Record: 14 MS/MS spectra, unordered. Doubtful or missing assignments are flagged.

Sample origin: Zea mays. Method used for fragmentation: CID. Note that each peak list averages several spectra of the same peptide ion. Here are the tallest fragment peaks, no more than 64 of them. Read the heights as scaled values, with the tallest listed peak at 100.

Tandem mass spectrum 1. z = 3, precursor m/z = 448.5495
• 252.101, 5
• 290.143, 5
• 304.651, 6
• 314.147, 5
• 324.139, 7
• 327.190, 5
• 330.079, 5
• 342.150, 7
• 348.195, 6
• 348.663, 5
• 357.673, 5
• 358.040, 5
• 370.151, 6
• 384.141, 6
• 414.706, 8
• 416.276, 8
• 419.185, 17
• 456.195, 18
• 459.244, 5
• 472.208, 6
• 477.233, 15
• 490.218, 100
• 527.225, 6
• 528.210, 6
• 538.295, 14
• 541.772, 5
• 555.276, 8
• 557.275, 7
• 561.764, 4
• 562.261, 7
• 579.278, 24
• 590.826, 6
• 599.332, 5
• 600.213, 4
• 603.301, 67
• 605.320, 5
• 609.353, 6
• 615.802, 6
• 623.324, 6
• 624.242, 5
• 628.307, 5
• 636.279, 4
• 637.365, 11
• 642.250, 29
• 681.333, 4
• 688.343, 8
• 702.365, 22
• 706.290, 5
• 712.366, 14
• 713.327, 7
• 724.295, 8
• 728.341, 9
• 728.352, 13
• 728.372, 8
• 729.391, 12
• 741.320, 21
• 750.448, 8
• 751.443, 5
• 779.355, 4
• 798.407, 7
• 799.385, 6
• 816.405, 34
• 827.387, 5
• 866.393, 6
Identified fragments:
y2+ +DR 290.143
y3+ +E 419.185
y4+ +A 490.218
y5+ +I 603.301
y6+ +V 702.365
y7+ +N 816.405
y8++ +H 477.233
y10++ +GF 579.278
b5+ 528.210
b6+ +N 642.250
b7+ +V 741.320
y4-H2O+ 472.208
y7-H2O+ 798.407
y7-NH3+ 799.385
y9-H2O++ 541.772
b6-H2O+ 624.242
b7-NH3+ 724.295
a7+ 713.327
internal HN 252.101
internal GFH 342.150
internal GFHN 456.195
Suggested sequence: DAGFHNVIAEDR (secure, 99%)
Chemical formula: C57H86N18O20
Theoretical neutral mass: 1342.6266 Da

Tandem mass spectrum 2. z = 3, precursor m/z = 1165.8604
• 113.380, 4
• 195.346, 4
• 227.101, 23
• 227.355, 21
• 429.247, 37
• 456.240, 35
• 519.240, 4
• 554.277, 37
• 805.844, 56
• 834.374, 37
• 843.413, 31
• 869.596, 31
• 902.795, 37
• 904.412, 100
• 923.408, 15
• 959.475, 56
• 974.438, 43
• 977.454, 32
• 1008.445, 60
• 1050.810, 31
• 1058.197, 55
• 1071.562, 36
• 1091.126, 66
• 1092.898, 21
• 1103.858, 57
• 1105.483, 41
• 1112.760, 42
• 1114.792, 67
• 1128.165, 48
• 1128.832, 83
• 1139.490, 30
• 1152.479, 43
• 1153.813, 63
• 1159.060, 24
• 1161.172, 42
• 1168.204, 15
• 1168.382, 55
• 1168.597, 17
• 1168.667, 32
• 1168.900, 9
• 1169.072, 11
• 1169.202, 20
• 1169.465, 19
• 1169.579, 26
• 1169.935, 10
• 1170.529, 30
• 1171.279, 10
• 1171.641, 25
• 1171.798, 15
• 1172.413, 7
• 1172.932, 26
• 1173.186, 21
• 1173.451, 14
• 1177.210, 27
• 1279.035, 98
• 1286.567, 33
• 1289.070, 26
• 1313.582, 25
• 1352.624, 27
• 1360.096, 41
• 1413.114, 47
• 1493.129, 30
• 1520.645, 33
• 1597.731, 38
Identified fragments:
y6+ 834.374
y8+ +SS 1008.445
y9+ +M 1139.490
y10+ +F 1286.567
y26++ 1520.645
b5+ 456.240
b16+ 1597.731
b21++ 1105.483
y7-NH3+ 904.412
b22-NH3++ 1170.529
b24-H2O++ 1279.035
Suggested sequence: DGLAVGC(+57.02)AFNHAVLDGTSTWHFMSSWAELC(+57.02)R (uncertain, 60%)

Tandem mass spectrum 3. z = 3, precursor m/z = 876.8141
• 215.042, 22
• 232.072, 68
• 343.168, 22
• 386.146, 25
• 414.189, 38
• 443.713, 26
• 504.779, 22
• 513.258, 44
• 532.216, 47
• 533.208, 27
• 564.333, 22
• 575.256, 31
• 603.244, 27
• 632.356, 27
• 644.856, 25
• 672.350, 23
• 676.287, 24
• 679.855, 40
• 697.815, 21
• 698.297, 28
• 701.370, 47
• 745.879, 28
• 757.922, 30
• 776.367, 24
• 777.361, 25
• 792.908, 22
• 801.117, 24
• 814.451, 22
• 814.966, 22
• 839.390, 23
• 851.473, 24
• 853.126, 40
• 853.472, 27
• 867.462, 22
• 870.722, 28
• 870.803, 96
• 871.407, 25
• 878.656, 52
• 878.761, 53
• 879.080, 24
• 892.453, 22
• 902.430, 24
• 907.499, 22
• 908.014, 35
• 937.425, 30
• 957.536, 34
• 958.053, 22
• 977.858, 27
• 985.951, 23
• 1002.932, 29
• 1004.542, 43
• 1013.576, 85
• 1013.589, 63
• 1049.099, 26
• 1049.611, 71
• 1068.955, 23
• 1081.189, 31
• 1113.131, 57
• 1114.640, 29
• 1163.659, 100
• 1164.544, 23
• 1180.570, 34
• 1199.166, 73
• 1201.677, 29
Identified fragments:
y5+ 632.356
y13++ 701.370
y14++ +L 757.922
y15++ +L 814.451
y17++ +SV 907.499
y19++ +IV 1013.589
y20++ +A 1049.099
y21++ +Q 1113.131
y22++ +T 1163.659
y23++ +A 1199.166
y24+++ +C(+57.02) 853.126
b2+ +AC(+57.02) 232.072
b5+ +ATQ 532.216
b6+ +A 603.244
b9+ +IVS 902.430
y19-H2O++ 1004.542
b4-H2O+ 386.146
b7-H2O+ 698.297
a6+ 575.256
precursor-H2O+++ 870.803
y15++ iso1 814.966
y24+++ iso1 853.472
y17++ iso1 908.014
Suggested sequence: AC(+57.02)ATQAIVSVLLNSPGITLSDELKK (probable, 90%)
Chemical formula: C114H198N30O38S
Theoretical neutral mass: 2627.4204 Da

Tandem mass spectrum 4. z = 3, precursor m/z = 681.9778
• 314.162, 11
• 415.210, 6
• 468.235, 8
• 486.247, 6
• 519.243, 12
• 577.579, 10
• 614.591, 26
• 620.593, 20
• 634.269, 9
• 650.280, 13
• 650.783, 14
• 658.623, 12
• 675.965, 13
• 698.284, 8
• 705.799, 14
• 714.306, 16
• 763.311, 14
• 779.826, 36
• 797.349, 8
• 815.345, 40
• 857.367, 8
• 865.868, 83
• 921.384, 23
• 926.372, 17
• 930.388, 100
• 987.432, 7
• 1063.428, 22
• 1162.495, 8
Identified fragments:
y4+ 519.243
y5+ +D 634.269
y6+ +E 763.311
y7+ +Y 926.372
y8+ +H 1063.428
y9+ +V 1162.495
y10++ +H 650.280
y11++ +Q 714.306
y12++ +M 779.826
y13++ +A 815.345
y14++ +T 865.868
y14+++ 577.579
y15++ +E 930.388
y15+++ 620.593
b4+ 415.210
b5+ +A 486.247
y11-NH3++ 705.799
y15-H2O++ 921.384
b5-H2O+ 468.235
precursor-H2O+++ 675.965
y10++ iso1 650.783
Suggested sequence: ALETAMQHVHYEDENTR (secure, 99%)
Chemical formula: C85H130N26O31S
Theoretical neutral mass: 2042.9116 Da

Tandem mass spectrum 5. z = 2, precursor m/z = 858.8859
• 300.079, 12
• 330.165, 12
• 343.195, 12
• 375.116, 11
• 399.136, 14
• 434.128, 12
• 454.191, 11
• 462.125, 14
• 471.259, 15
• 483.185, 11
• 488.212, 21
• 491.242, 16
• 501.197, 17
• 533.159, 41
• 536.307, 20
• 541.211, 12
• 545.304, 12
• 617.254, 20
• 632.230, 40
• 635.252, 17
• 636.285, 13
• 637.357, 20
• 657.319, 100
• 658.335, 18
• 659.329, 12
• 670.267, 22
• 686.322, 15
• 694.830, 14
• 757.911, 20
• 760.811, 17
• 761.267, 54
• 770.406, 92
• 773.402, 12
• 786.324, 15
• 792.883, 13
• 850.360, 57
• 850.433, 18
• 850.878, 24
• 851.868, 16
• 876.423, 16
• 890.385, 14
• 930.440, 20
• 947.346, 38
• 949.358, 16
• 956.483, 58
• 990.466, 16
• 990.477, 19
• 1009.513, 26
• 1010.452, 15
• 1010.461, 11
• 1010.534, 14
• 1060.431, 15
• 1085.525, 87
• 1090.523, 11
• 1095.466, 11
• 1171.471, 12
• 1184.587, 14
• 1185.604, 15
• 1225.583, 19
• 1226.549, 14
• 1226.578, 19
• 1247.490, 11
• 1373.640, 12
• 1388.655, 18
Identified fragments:
y4+ 471.259
y6+ +DA 657.319
y7+ +L 770.406
y8+ +W 956.483
y9+ +E 1085.525
y10+ +V 1184.587
b5+ 533.159
b6+ +V 632.230
b7+ +E 761.267
b8+ +W 947.346
b9+ +L 1060.431
precursor-NH3++ 850.360
internal ADDC(+57.02) 462.125
y10+ iso1 1185.604
Suggested sequence: AADDC(+57.02)VEWLDAQAPR (probable, 90%)
Chemical formula: C72H109N21O26S
Theoretical neutral mass: 1715.7573 Da

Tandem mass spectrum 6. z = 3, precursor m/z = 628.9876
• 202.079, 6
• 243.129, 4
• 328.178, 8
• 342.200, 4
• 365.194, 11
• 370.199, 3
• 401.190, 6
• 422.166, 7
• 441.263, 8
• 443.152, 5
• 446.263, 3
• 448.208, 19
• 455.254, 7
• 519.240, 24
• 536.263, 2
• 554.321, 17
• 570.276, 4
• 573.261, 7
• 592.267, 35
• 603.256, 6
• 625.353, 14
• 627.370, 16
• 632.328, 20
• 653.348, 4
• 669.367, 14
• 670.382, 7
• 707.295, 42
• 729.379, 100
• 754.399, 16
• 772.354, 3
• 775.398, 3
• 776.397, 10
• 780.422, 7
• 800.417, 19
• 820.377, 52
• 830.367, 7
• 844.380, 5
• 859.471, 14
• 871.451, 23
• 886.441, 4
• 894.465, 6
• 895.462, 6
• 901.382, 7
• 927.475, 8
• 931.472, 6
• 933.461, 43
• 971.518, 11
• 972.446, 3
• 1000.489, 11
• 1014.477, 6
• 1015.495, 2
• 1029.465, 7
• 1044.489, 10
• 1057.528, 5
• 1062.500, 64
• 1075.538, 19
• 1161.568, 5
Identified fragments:
y4+ 448.208
y5+ +A 519.240
y6+ +L 632.328
y7+ +P 729.379
y7++ 365.194
y8+ +A 800.417
y9+ +A 871.451
y10+ +E 1000.489
b5+ 455.254
b6+ +V 554.321
b7+ +A 625.353
b8+ +E 754.399
b10+ +ME 1014.477
internal QAAV 370.199
b10+ iso1 1015.495
Suggested sequence: AIQAAVAEMEAAPLAGSER (secure, 99%)
Chemical formula: C79H133N23O28S
Theoretical neutral mass: 1883.9411 Da

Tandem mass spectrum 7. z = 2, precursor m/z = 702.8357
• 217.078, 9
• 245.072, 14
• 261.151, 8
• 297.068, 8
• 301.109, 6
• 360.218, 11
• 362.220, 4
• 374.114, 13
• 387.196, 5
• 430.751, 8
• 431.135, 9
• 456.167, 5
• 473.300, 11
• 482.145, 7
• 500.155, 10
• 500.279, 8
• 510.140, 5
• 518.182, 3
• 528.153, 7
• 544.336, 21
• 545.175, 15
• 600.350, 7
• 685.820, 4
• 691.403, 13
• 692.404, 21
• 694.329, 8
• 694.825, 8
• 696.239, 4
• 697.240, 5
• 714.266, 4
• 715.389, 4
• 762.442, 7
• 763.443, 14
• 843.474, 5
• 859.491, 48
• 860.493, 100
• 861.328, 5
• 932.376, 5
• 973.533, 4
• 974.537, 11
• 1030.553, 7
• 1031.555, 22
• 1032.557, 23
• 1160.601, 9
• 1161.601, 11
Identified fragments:
y2+ +NK 261.151
y3+ +V 360.218
y4+ +L 473.300
y5+ +A 544.336
y6+ +F 691.403
y7+ +A 762.442
y8+ +P 859.491
y9+ +N(+0.98) 974.537
y10+ +G 1031.555
y11+ +E 1160.601
b2+ +DE 245.072
b3+ +E 374.114
b4+ +G 431.135
b8+ 861.328
b5-H2O+ 528.153
b7-H2O+ 696.239
a2+ 217.078
internal PAFA 387.196
internal PAFAL 500.279
y10+ iso1 1032.557
y11+ iso1 1161.601
Suggested sequence: DEEGN(+0.98)PAFALVNK (probable, 95%)
Chemical formula: C61H93N15O23
Theoretical neutral mass: 1403.6569 Da

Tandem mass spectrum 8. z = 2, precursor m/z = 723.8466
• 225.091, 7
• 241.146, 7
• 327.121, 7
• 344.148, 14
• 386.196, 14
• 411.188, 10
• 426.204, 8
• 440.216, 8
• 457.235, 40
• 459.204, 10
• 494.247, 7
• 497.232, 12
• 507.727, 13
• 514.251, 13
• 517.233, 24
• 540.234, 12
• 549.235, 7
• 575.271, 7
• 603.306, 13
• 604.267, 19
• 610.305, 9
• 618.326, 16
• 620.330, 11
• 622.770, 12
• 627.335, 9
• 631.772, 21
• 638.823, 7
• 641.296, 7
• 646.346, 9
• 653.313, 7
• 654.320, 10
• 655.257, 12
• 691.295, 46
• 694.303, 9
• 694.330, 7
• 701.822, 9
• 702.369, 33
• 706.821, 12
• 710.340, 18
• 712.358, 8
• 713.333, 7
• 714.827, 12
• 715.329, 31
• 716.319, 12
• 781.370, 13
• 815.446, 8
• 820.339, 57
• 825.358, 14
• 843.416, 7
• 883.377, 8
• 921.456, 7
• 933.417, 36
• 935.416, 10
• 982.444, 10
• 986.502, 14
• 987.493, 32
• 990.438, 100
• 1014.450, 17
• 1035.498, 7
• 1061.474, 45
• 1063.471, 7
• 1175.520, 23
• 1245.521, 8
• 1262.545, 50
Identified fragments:
y4+ 517.233
y5+ +S 604.267
y6+ +S 691.295
y7+ +E 820.339
y8+ +L 933.417
y9+ +G 990.438
y10+ +A 1061.474
y11+ +N 1175.520
y12+ +S 1262.545
y12++ 631.772
b4+ 386.196
b5+ +A 457.235
b6+ +G 514.251
b7+ +L 627.335
b9+ +ES 843.416
b13++ 641.296
y12-NH3+ 1245.521
y12-H2O++ 622.770
b5-NH3+ 440.216
b6-NH3+ 497.232
b7-NH3+ 610.305
b12-NH3++ 575.271
precursor-H2O++ 714.827
precursor-NH3++ 715.329
internal SH 225.091
internal SSHV 411.188
Suggested sequence: AISNAGLESSHVDF (secure, 99%)
Chemical formula: C62H95N17O23
Theoretical neutral mass: 1445.6787 Da

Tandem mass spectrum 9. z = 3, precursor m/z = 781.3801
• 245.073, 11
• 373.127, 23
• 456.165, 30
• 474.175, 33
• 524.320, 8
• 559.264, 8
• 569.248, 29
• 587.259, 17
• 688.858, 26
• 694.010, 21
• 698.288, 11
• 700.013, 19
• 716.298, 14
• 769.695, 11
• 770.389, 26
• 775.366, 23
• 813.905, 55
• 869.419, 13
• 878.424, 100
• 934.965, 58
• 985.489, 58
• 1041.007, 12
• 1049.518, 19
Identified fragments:
y4+ 524.320
y12++ 688.858
y13++ +Y 770.389
y14++ +S 813.905
y15++ +E 878.424
y16++ +L 934.965
y17++ +T 985.489
y18++ +Q 1049.518
y18+++ 700.013
b2+ +DE 245.073
b3+ +Q 373.127
b4+ +T 474.175
b5+ +L 587.259
b6+ +E 716.298
y15-H2O++ 869.419
y18-NH3++ 1041.007
b4-H2O+ 456.165
b5-H2O+ 569.248
b6-H2O+ 698.288
a5+ 559.264
precursor-H2O+++ 775.366
Suggested sequence: DEQTLESYGVETDHTIHLVR (probable, 90%)
Chemical formula: C100H156N28O37
Theoretical neutral mass: 2341.1186 Da

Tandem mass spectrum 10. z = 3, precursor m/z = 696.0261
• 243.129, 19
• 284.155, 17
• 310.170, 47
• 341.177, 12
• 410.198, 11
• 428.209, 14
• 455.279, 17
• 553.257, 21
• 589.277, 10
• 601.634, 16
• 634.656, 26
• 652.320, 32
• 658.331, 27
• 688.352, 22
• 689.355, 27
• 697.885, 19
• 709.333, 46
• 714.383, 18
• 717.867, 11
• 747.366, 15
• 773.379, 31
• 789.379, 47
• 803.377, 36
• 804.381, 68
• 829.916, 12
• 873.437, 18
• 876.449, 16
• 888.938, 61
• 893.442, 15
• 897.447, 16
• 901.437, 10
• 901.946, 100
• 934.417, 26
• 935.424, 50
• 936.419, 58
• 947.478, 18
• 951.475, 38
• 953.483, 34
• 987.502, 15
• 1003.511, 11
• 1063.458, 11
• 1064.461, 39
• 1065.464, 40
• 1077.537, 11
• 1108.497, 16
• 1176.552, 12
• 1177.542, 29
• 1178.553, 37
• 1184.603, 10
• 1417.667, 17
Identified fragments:
y2+ +YK 310.170
y4+ +QD 553.257
y5+ +V 652.320
y6+ +H 789.379
y8+ +TL 1003.511
y12+ 1417.667
y12++ 709.333
y13++ +K 773.379
y14++ +L 829.916
y15++ +S 873.437
y16++ +G 901.946
y16+++ 601.634
y17++ +V 951.475
y17+++ 634.656
y18+++ +A 658.331
b3+ +(+42.01)-AAV 284.155
b4+ +G 341.177
b5+ +S 428.209
b12+ 1184.603
b14++ +LH 717.867
b17++ +VQD 888.938
y16-NH3++ 893.442
b5-H2O+ 410.198
Suggested sequence: (+42.01)-AAVGSLKPGMETLHVQDYK (secure, 99%)
Chemical formula: C92H148N24O29S
Theoretical neutral mass: 2085.0565 Da

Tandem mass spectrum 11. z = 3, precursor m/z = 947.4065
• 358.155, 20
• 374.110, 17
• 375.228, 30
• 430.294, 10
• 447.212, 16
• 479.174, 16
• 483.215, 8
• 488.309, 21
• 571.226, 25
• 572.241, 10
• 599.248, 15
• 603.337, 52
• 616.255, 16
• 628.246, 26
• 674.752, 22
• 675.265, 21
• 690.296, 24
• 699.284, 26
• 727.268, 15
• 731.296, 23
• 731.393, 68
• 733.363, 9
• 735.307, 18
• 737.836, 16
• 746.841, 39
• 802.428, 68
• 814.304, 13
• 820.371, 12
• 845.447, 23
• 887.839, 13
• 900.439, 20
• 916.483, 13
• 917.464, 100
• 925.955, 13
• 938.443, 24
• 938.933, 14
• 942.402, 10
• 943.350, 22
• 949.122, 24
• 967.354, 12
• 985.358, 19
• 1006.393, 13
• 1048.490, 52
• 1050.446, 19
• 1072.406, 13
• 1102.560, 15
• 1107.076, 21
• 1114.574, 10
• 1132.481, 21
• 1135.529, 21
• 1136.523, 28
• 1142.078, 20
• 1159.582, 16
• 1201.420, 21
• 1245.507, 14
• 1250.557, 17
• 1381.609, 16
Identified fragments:
y3+ +SLR 375.228
y4+ +L 488.309
y5+ +D 603.337
y6+ +Q 731.393
y7+ +A 802.428
y8+ +D 917.464
y9+ +M 1048.490
y10+ +S 1135.529
y11+ +D 1250.557
y12++ +E 690.296
y13++ +L 746.841
y14++ +F 820.371
b6+ 571.226
b7+ +G 628.246
b8+ +A 699.284
b9+ +D 814.304
b10+ +E 943.350
b12+ +EE 1201.420
y8-NH3+ 900.439
y13-H2O++ 737.836
internal LED 358.155
internal DEE 374.110
internal PADAGA 483.215
y10+ iso1 1136.523
Suggested sequence: DTPADAGADEEEFLEDSMDAQDLSLR (secure, 99%)
Chemical formula: C116H178N30O51S
Theoretical neutral mass: 2839.1978 Da

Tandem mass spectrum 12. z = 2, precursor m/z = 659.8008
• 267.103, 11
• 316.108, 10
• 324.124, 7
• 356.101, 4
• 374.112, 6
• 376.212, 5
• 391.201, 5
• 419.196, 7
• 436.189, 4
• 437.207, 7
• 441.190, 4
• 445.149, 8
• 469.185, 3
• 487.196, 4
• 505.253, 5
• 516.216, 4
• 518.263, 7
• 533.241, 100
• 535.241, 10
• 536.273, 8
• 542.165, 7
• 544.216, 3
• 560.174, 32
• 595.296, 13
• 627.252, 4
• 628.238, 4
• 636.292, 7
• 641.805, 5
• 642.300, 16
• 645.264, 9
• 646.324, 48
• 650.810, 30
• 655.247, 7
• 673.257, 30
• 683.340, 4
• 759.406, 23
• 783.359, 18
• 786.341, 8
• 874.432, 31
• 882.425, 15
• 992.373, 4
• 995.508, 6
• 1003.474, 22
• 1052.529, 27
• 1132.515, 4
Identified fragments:
y3+ +TC(+57.02)R 436.189
y4+ +P 533.241
y5+ +I 646.324
y6+ +I 759.406
y7+ +D 874.432
y8+ +E 1003.474
y9+ +E 1132.515
b3+ +DAE 316.108
b4+ +E 445.149
b5+ +D 560.174
b6+ +I 673.257
b7+ +I 786.341
y4-NH3+ 516.216
b5-H2O+ 542.165
b6-H2O+ 655.247
a6+ 645.264
internal EED-H2O 356.101
internal EED 374.112
internal EEDI 487.196
Suggested sequence: DAEEDIIPTC(+57.02)R (secure, 99%)
Chemical formula: C53H87N15O22S
Theoretical neutral mass: 1317.5871 Da

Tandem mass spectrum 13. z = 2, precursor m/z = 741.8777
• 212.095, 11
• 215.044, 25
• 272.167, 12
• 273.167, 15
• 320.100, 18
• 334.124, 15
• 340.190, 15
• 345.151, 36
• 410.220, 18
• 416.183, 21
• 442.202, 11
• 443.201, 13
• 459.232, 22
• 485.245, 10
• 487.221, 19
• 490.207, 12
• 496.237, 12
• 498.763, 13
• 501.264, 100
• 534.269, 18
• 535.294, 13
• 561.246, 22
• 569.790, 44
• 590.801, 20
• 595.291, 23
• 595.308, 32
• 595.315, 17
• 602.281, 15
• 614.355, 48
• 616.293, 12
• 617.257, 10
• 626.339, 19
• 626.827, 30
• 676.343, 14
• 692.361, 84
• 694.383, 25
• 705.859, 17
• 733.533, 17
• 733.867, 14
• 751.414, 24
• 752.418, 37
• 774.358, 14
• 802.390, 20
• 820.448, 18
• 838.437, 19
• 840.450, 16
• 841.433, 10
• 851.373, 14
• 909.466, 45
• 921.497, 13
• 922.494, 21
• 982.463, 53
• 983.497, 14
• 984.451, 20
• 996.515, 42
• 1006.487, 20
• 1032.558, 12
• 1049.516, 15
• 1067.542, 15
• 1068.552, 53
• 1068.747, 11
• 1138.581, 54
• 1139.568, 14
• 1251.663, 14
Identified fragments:
y5+ 501.264
y6+ +L 614.355
y7+ +H 751.414
y8+ +S 838.437
y9+ +A 909.466
y10+ +S 996.515
y10++ 498.763
y11+ +A 1067.542
y11++ 534.269
y12+ +A 1138.581
y12++ 569.790
y13+ +I 1251.663
y13++ 626.339
b3+ +AC(+57.02)I 345.151
b4+ +A 416.183
b5+ +A 487.221
b10+ 982.463
y8-H2O+ 820.448
y11-H2O+ 1049.516
b9-H2O+ 851.373
a5+ 459.232
y12+ iso1 1139.568
Suggested sequence: AC(+57.02)IAASASHLPASAR (secure, 99%)
Chemical formula: C61H103N21O20S
Theoretical neutral mass: 1481.7409 Da

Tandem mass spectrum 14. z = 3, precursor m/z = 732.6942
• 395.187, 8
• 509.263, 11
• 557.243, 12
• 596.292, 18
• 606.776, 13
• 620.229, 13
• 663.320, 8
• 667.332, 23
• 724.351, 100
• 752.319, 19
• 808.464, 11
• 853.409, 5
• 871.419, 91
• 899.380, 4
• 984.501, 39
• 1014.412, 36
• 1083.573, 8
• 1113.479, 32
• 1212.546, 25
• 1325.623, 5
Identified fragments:
y5+ 509.263
y6+ +S 596.292
y7+ +A 667.332
y8+ +G 724.351
y9+ +F 871.419
y10+ +I 984.501
y11+ +V 1083.573
b4+ 395.187
b7+ +PEM 752.319
b8+ +F 899.380
b9+ +D 1014.412
b10+ +V 1113.479
b11+ +V 1212.546
b12+ +I 1325.623
y9-H2O+ 853.409
internal PEMFD 620.229
Suggested sequence: APPEPEMFDVVIFGASGFTGK (secure, 99%)
Chemical formula: C102H150N22O30S
Theoretical neutral mass: 2195.0609 Da